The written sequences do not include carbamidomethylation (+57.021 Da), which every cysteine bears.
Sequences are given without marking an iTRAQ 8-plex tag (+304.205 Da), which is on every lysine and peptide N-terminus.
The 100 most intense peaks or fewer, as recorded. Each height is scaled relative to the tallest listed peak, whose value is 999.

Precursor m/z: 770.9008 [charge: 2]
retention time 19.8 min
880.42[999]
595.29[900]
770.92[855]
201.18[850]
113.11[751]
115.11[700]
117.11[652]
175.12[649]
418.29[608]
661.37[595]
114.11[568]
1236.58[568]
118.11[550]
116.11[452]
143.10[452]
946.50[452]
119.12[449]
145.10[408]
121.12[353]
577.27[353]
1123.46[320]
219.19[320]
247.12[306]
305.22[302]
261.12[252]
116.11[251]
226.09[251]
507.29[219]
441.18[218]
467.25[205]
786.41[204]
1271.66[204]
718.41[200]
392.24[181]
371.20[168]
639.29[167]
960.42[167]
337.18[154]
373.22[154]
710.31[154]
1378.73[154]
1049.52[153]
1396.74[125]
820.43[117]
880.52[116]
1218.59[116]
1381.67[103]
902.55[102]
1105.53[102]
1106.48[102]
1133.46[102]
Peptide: LQDGLDQYER
Certainty: 99%
Competing matches: none
Precursor mass error: +2.2 ppm
Intensity explained: 53%
Bond coverage: 6 of 9
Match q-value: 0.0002
Source protein: RCG57700, isoform CRA_a (Armh3, A6JHK3)
Position in protein: 636-645
Order not fixed by the main ion series: Q2-D3, Q7-E9
Labelled peaks: reporter ion = 113.11, reporter ion = 114.11, reporter ion = 115.11, reporter ion = 116.11, reporter ion = 116.11, reporter ion = 117.11, reporter ion = 118.11, reporter ion = 119.12, y1 = 175.12, b1 = 418.29, y4-H2O = 577.27, y4 = 595.29, b3 = 661.37, y5 = 710.31, b4 = 718.41, y7 = 880.42, b6 = 946.50, y9-NH3 = 1106.48

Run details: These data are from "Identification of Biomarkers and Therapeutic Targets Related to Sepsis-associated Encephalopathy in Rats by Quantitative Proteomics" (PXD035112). The biological material was derived from Rattus norvegicus. For digestion, trypsin was used. Source instrument: TripleTOF 5600.